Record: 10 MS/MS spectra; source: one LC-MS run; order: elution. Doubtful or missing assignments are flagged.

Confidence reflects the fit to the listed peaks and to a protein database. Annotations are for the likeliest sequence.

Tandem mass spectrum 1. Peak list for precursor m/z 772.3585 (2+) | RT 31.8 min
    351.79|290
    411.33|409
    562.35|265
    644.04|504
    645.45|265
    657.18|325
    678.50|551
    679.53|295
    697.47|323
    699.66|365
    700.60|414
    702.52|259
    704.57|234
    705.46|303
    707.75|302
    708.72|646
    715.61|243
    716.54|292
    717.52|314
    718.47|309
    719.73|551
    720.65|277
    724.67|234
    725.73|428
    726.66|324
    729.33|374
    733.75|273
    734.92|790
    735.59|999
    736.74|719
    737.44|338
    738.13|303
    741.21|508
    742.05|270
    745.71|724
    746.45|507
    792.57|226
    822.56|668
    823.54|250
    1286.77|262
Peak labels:
ion	m/z
y3	411.33
y10++	562.35
y11++	644.04
y6	678.50
y6 iso1	679.53
b5-H2O	704.57
y12++	708.72
y7	735.59
y8	822.56
y8 iso1	823.54
y11	1286.77
Hits:
- QEYD(cam)ESGPGIVHR	unlikely, 35%
- QEYDE(cam)SGPGIVHR	unlikely, 35%
- something unlisted	unlikely, 30%

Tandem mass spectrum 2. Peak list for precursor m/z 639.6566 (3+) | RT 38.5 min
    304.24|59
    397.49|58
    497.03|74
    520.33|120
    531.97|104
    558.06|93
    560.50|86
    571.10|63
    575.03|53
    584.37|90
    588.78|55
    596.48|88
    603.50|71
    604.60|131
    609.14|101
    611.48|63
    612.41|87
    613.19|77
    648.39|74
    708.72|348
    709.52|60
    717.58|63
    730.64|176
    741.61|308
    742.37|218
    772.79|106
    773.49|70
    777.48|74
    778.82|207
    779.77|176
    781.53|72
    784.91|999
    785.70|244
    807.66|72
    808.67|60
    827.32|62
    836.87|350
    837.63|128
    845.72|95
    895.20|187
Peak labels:
ion	m/z
y2	304.24
y4	520.33
y8++	531.97
b9++	571.10
y9++	596.48
y5	648.39
y11++	717.58
y6	777.48
y12++	781.53
b13++	807.66
y13++	845.72
y14++	895.20
Hits:
- KVQQIEED(cam)LEKSEER	possible, 45%
- KVQQIEE(cam)DLEKSEER	unlikely, 15%
- KVQQIEEDLE(cam)KSEER	unlikely, 10%
- something unlisted	unlikely, 30%

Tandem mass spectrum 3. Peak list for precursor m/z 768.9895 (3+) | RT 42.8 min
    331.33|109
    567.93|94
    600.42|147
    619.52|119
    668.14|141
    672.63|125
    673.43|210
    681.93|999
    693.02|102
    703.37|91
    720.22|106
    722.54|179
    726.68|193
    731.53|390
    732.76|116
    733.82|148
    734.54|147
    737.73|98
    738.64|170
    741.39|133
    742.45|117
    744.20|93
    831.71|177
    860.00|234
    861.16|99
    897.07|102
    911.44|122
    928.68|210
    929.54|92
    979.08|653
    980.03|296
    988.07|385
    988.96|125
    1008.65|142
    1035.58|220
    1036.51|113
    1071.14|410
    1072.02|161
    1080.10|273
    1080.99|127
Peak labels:
ion	m/z
y3	331.33
y10++	567.93
y16+++	619.52
y6	673.43
y14++	831.71
y15++	860.00
y16++	928.68
b16-H2O++	979.08
b16++	988.07
y17++	1008.65
b17-H2O++	1035.58
b18-H2O++	1071.14
b18++	1080.10
Hits:
- EC(cam)C(cam)HGD(cam)LLEC(cam)ADDRADLAK	unlikely, 20%
- EC(cam)C(cam)H(cam)GDLLEC(cam)ADDRADLAK	unlikely, 10%
- EC(cam)C(cam)HGDLLE(cam)C(cam)ADDRADLAK	unlikely, 5%
- something unlisted	likely, 65%

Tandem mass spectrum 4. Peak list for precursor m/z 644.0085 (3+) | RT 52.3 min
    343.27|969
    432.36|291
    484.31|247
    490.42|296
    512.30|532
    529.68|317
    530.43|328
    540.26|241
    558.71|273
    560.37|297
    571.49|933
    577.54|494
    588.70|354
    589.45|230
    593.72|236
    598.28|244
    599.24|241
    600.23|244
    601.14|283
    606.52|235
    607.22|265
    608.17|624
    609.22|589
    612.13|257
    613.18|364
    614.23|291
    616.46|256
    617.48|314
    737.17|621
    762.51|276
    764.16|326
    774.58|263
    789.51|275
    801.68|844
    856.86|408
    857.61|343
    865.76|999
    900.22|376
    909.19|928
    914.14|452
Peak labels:
ion	m/z
y3	432.36
y9++	558.71
y4	560.37
y14+++	577.54
y15+++	606.52
y12++	737.17
y6	774.58
y13++	801.68
y14++	865.76
y15++	909.19
Hits:
- LSQENIELTKDVQD(cam)LK	likely, 65%
- something unlisted	unlikely, 35%

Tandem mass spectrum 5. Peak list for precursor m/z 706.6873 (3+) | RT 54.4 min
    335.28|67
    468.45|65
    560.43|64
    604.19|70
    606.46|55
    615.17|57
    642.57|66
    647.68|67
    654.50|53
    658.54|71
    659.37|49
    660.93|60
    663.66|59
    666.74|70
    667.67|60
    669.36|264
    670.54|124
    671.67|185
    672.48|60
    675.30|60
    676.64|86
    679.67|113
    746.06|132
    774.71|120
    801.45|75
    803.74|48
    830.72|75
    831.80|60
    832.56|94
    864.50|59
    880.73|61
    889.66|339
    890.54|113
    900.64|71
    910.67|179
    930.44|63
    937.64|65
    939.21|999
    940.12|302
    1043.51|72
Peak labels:
ion	m/z
y2	335.28
y17+++	669.36
b13++	671.67
y13++	774.71
y6	864.50
y15++	889.66
y16++	939.21
Hits:
- LKVDDLAAELDASQKE(cam)C(cam)R	unlikely, 25%
- LKVDDLAAELDASQK(cam)EC(cam)R	unlikely, 5%
- something unlisted	likely, 70%

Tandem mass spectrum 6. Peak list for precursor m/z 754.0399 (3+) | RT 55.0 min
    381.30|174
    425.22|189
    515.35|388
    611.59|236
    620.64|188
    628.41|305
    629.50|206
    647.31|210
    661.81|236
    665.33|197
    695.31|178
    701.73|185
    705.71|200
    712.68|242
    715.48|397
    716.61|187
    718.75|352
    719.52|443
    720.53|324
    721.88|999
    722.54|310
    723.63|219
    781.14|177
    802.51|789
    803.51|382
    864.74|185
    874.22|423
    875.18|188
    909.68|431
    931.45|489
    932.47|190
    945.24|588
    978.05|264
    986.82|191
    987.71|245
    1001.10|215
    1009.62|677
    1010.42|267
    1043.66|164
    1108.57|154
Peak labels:
ion	m/z
b4-H2O	425.22
y4	515.35
y5	628.41
b12++	665.33
y6	715.48
y6 iso1	716.61
y14++	781.14
y7	802.51
y7 iso1	803.51
y15++	874.22
y16++	909.68
y8	931.45
y8 iso1	932.47
y17++	945.24
b18-H2O++	978.05
y18++	1009.62
b19++	1043.66
Hits:
- ELEAAE(cam)DRADTAESSLNIIR	possible, 55%
- ELEAAED(cam)RADTAESSLNIIR	unlikely, 10%
- something unlisted	unlikely, 35%

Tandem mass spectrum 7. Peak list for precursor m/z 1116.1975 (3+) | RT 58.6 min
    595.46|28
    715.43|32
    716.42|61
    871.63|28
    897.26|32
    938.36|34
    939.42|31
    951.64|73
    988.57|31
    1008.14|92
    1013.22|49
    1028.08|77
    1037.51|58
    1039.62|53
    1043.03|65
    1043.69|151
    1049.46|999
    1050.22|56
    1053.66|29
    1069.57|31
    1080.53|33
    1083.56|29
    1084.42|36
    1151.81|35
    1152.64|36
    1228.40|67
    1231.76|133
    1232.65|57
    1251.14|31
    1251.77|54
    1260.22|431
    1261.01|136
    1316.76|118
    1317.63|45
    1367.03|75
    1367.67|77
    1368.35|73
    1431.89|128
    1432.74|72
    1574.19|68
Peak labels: no assignments
Hits: not identified

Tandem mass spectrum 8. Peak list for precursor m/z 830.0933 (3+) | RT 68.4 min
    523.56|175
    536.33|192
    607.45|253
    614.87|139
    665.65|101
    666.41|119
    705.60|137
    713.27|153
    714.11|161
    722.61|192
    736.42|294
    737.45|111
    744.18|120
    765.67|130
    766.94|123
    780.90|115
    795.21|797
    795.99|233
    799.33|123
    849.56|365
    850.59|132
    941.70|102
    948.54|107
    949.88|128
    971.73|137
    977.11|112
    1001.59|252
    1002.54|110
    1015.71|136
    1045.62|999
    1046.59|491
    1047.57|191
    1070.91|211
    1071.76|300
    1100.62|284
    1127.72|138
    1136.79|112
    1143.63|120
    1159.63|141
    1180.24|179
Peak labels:
ion	m/z
y10++	523.56
y5	536.33
y6	607.45
b11++	614.87
b12++	665.65
b13++	722.61
y7	736.42
y7 iso1	737.45
y8	849.56
y8 iso1	850.59
b17++	941.70
y9	948.54
b18++	977.11
b9	1001.59
b9 iso1	1002.54
y10	1045.62
y10 iso1	1046.59
b10	1100.62
y11	1159.63
Hits:
- SKGSLED(cam)QVVQTNPVLEAFGNAK	unlikely, 30%
- SKGSLE(cam)DQVVQTNPVLEAFGNAK	unlikely, 25%
- (cam)-SKGSLEDQVVQTNPVLEAFGNAK	unlikely, 10%
- something unlisted	unlikely, 35%

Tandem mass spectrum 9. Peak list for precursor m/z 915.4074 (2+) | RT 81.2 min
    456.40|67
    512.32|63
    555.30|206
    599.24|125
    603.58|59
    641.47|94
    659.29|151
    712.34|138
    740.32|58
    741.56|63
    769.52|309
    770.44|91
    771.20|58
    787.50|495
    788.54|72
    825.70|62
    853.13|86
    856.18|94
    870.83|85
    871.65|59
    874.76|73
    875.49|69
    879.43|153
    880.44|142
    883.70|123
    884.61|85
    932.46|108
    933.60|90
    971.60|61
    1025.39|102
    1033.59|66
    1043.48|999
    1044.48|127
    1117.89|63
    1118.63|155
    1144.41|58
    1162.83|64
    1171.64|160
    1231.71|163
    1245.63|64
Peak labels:
ion	m/z
b5	512.32
y5	599.24
b6-H2O	641.47
b6	659.29
y6	712.34
b7-H2O	769.52
b7	787.50
b7 iso1	788.54
b9	971.60
y9-H2O	1025.39
y9	1043.48
y9 iso1	1044.48
b10	1118.63
y10	1171.64
b11	1231.71
Hits:
- TPEALFQPSFLGM(ox)ESC(cam)	probable, 90%
Modifications: oxidation on M13 and carbamidomethylation on C16
Monoisotopic mass: 1828.8012 Da

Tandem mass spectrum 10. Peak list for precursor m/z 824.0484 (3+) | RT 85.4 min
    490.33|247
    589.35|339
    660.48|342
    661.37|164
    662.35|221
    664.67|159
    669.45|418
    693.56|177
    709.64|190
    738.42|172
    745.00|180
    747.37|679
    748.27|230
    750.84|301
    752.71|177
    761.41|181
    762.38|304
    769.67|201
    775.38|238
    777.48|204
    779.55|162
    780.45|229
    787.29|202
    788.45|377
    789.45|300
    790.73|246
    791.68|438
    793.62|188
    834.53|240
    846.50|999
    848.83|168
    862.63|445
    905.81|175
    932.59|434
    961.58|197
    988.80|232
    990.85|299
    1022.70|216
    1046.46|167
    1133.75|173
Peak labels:
ion	m/z
y4	490.33
y5	589.35
y6	660.48
y6 iso1	661.37
b6	662.35
b12++	669.45
y7	747.37
y7 iso1	748.27
b7	775.38
y8 or b8	846.50
b16++	862.63
b18-H2O++	932.59
b9	961.58
y10 or b20-H2O++	1046.46
y11	1133.75
Hits:
- SAAE(cam)M(ox)VLADDNFSSIVSAVEEGR	unlikely, 15%
- (cam)-SAAEM(ox)VLADDNFSSIVSAVEEGR	unlikely, 15%
- something unlisted	likely, 70%

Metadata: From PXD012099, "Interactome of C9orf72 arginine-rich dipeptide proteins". The sample analysed here came from Drosophila melanogaster. The study identifies in vivo interaction partners of the toxic C9orf72 arginine-rich dipeptide repeat proteins (polyGR, polyPR) in adult Drosophila neurons. Tagged dipeptide proteins were expressed in adult neurons and purified by tandem affinity purification for LC-MS/MS, with polyGA as negative control and three independent replicates. Experimental condition: material: brain (adult neurons); genotype: elavGS-driven polyPR (90-100 repeats) with GSTAP tag; treatment: bait: polyPR; extract: tandem affinity purification (GSTAP). Protein cleavage by trypsin. Fragmentation by CID; spectra measured on LTQ Orbitrap Velos. Fragment masses are of low resolution, good to about 0.5 m/z.